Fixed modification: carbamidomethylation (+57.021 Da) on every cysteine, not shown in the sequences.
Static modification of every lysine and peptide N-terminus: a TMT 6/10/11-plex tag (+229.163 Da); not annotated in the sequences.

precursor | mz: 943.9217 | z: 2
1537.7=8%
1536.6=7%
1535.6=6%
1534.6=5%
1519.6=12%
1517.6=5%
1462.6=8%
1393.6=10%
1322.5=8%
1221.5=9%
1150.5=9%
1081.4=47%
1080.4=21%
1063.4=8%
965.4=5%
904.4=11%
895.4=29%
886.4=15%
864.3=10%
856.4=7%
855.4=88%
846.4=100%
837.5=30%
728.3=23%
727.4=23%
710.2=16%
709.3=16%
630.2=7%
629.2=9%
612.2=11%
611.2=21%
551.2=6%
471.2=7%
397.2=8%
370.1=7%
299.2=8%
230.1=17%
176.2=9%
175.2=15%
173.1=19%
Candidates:
1. S(ph)ATAS(ph)PQQPQAQQR (prob. 80%)
2. S(ph)AT(ph)ASPQQPQAQQR (prob. 15%)
Annotated peaks (first sequence): 175.2 y1 | 370.1 b2-H3PO4 | 397.2 b1 | 471.2 b3-H3PO4 | 551.2 b3-H2O | 709.3 b5-H3PO4 or y6-H2O | 710.2 y12++ or y6-NH3 | 727.4 y6 | 837.5 y7-H2O | 855.4 y7 | 856.4 y7 isotope | 886.4 b6-H2O | 895.4 p-H3PO4++ | 904.4 b6 | 965.4 y8-H2O | 1063.4 y9-NH3 | 1080.4 y9

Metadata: Source organism: Homo sapiens. Sample conditions: material: liver biopsy; clinical group: chronic hepatitis C virus infection; treatment: before and after direct-acting antiviral therapy mixed in TMT plex. Acquisition was done on Orbitrap Fusion. Fragment masses are of low resolution, good to about 0.5 m/z.